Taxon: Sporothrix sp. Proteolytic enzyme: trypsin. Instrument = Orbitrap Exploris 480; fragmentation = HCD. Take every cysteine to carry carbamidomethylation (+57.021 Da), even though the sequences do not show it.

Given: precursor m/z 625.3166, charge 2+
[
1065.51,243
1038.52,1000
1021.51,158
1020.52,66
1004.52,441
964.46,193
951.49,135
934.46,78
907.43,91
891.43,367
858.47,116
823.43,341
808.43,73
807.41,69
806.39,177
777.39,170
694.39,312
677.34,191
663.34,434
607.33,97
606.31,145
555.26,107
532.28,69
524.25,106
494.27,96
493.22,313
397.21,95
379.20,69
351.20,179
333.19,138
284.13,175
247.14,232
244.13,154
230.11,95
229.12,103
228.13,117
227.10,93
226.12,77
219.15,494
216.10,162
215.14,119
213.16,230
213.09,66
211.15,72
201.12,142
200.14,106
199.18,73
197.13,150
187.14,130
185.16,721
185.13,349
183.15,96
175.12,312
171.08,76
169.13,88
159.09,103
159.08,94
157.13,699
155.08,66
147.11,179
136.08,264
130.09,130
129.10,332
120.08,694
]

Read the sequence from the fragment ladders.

From precursor m/z 625.3166 and charge 2+, the neutral mass comes to 1248.619 Da.

y ions in order from the C-terminus, measured from water plus a proton (19.018):
y1 147.11: +128.09 = K
y2 333.19: +186.08 = W
y3 493.22: +160.03 = C(+57.02)
y4 606.31: +113.09 = L/I
y5 677.34: +71.03 = A
y6 806.39: +129.05 = E
y7 907.43: +101.04 = T
y8 964.46: +57.03 = G
y9 1065.51: +101.05 = T
The last y ion falls 184.12 short of MH+, which corresponds to maybe A + L/I; order not shown

Partial sequence: (184.12 Da)TGTEALCWK. L stands for leucine or isoleucine, which have the same mass.

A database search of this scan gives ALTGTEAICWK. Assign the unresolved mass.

AL accounts for the 184.12 gap (calc. 184.121).
Peptide mass: 1248.617 Da (calculated).

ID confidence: secure, 99%
Matched peaks: 129.10 -> y1-H2O, 130.09 -> y1-NH3, 147.11 -> y1, 157.13 -> a2, 159.09 -> Imm-W, 185.13 -> b2, 333.19 -> y2, 493.22 -> y3, 524.25 -> y9-H2O^2, 606.31 -> y4, 677.34 -> y5, 806.39 -> y6, 907.43 -> y7, 964.46 -> y8, 1065.51 -> y9
Likely co-fragmented peptide: VISQESLTAFR, 2+, precursor 625.84. Ions: 175.12 -> y1, 213.16 -> b2, 494.27 -> y4, 694.39 -> y6, 823.43 -> y7, 951.49 -> y8, 1038.52 -> y9